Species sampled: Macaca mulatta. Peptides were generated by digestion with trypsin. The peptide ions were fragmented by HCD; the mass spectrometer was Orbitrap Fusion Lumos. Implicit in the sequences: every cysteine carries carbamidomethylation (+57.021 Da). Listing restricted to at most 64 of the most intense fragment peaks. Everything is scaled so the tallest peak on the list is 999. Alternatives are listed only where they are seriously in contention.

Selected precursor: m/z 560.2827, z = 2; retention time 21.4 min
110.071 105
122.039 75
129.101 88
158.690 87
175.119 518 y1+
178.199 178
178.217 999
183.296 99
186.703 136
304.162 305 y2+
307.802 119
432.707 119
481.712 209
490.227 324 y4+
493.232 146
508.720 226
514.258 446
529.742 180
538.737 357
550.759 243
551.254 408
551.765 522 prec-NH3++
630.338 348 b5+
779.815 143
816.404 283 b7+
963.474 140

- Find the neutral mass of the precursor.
  That works out to 1118.551 Da: (m/z − 1.00728) × 2.

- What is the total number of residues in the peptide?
  Length: 9 residues.

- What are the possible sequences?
  RMKVDGEER
Certainty: 99%
Alternative assignments: none found